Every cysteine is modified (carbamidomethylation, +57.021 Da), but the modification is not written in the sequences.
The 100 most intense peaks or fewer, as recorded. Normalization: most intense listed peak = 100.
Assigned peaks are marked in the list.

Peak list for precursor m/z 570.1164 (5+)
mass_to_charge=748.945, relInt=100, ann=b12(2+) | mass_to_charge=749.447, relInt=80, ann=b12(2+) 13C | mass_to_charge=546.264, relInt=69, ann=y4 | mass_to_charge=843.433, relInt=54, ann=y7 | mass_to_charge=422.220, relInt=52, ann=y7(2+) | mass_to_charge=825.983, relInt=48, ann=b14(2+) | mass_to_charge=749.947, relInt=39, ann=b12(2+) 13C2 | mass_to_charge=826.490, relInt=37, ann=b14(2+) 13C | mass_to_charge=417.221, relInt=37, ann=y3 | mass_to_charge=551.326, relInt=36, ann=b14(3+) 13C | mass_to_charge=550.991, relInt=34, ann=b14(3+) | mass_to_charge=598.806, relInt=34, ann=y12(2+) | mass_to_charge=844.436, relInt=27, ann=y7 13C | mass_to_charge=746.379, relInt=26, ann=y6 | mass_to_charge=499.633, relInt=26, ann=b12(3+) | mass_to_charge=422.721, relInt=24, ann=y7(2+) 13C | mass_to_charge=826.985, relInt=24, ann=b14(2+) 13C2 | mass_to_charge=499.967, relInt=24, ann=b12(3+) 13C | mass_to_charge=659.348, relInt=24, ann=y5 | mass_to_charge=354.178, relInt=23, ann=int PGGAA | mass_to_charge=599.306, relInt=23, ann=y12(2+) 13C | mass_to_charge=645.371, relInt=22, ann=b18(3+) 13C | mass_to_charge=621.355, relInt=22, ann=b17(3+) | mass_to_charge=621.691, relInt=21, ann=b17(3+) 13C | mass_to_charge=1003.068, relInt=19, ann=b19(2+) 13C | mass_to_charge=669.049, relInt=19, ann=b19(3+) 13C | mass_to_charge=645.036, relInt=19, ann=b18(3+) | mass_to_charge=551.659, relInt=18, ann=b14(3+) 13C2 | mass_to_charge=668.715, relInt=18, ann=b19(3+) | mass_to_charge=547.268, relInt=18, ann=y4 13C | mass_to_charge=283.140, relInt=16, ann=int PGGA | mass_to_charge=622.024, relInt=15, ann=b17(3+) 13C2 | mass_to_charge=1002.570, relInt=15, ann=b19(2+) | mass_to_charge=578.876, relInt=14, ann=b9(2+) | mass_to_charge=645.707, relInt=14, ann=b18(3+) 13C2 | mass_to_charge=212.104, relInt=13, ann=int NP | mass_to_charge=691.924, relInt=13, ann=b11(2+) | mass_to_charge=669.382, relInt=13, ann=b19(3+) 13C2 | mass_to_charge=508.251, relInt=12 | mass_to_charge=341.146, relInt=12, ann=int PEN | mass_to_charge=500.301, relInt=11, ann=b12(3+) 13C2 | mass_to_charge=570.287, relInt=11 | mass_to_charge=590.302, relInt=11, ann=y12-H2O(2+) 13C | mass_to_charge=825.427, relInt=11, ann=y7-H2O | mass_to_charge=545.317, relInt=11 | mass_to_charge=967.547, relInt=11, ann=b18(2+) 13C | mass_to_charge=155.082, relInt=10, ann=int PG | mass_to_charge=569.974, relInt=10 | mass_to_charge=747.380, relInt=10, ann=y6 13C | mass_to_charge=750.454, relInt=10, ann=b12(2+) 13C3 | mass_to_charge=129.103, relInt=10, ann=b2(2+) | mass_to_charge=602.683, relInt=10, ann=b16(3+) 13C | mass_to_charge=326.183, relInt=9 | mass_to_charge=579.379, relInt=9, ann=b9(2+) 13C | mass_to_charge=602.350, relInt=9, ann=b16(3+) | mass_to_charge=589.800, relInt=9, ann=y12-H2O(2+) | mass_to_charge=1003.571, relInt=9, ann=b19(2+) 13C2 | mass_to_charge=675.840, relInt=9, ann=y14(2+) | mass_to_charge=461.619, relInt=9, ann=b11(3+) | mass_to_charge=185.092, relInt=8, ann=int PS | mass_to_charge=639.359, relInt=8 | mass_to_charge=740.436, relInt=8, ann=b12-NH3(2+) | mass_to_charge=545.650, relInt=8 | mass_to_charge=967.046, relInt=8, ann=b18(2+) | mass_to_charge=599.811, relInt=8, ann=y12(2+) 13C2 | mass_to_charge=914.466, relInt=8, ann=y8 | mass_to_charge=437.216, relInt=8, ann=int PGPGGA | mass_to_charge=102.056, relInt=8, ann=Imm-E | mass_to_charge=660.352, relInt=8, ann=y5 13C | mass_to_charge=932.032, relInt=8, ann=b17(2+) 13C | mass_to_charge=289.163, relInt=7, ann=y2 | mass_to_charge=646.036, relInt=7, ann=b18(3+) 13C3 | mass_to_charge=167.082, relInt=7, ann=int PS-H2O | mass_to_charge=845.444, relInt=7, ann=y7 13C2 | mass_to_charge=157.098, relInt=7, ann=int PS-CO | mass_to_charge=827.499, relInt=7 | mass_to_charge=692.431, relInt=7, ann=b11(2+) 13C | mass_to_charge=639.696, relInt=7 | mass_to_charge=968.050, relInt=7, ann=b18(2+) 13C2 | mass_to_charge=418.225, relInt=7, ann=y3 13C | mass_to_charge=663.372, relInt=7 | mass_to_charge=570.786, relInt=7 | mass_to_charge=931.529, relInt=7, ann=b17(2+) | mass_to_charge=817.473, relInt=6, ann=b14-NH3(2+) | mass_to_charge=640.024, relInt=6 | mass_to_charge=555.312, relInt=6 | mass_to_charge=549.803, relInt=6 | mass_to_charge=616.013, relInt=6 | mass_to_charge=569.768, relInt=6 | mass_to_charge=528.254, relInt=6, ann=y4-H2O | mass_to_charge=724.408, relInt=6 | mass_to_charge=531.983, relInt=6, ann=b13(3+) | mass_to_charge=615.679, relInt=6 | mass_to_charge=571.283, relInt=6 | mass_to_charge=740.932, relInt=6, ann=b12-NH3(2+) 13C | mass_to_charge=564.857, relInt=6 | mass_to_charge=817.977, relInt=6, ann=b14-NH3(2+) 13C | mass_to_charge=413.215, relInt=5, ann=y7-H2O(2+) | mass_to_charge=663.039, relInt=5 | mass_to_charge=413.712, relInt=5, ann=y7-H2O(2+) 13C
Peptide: KKKKKHHLQPENPGPGGAAPSLEQNR (0.99)
Modifications: none
Chemical formula: C123H204N42O36
Calculated monoisotopic mass: 2845.5423 Da
Taxon: Homo sapiens
Precursor neutral mass: 2845.546 Da
Residues whose order the peaks leave open: K3-Q9, P10-E11, P15-G16, N25-R26

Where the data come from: The origin of the sample is Homo sapiens. Recorded for this sample: extract: K-GG peptide immunoprecipitation. The protease used was trypsin. Method used for fragmentation: HCD.